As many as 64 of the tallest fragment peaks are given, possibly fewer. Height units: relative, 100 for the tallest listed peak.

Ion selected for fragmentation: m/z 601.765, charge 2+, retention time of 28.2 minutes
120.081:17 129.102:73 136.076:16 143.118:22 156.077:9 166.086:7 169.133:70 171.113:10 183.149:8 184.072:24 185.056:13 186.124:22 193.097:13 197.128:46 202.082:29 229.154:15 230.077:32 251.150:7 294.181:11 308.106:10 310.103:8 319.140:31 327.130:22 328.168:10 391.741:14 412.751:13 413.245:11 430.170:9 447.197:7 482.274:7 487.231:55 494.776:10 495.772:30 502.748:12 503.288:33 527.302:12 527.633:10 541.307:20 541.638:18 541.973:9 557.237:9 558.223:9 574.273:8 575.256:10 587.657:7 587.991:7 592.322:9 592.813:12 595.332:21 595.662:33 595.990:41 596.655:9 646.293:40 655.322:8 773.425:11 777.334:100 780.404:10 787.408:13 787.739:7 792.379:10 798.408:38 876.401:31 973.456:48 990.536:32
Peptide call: NDPVMAQQHY
Estimated confidence: very strong
PTMs: none
Molecular formula: C51H75N15O17S
Monoisotopic mass: 1201.5186 Da
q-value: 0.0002
Protein's organism: Homo sapiens
Order not fixed by the main ion series: N1-D2, H9-Y10
Peak labels:
mz,ion
319.140,y2
447.197,y3
575.256,y4
646.293,y5
777.334,y6
876.401,y7
973.456,y8
487.231,y8²⁺
230.077,b2
327.130,b3
557.237,b5
430.170,y3-NH3
310.103,b3-NH3
202.082,a2
328.168,internal-PVM
655.322,internal-PVMAQQ
136.076,imm Y

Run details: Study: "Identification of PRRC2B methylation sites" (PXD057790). Organism of origin: Homo sapiens. Sample details: strain: HEK 293T; extract: chymotrypsin digest. Protease for the digest: chymotrypsin. Run on Q Exactive, fragmented with HCD.